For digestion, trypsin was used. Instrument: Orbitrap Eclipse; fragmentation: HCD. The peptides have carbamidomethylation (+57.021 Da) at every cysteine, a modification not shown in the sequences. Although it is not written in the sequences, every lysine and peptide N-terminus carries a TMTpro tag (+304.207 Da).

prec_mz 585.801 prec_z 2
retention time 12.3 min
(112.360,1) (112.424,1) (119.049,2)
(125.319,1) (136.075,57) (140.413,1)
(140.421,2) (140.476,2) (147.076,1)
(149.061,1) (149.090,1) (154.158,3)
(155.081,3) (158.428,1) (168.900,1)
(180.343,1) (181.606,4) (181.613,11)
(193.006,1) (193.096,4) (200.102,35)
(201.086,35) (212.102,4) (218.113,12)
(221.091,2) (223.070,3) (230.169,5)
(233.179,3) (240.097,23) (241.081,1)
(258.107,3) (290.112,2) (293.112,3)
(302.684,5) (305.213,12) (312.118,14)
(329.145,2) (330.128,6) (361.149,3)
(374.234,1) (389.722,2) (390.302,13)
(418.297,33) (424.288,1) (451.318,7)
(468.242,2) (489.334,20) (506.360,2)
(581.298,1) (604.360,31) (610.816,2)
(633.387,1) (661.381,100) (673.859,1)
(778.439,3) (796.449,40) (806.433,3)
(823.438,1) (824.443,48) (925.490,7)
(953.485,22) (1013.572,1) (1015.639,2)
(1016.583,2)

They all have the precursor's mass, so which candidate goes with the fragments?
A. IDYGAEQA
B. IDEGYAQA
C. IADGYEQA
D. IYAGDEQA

Pick C, IADGYEQA. Count of matched b and y ions: 4 for A, 3 for B, 7 for C and 4 for D.

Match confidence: 99%
Interpreted peaks:
- Y immonium, 136.075
- internal GY-CO, 193.096
- y2-H2O, 200.102
- y2-NH3, 201.086
- y2, 218.113
- internal GY, 221.091
- internal EQ-H2O, 240.097
- internal EQ, 258.107
- internal YE, 293.112
- intact tag, 305.213
- y3-H2O, 329.145
- y3-NH3, 330.128
- a1, 390.302
- b1, 418.297
- b2, 489.334
- b3, 604.360
- a4, 633.387
- b4, 661.381
- a5, 796.449
- b5-H2O, 806.433
- b5, 824.443
- a6, 925.490
- b6, 953.485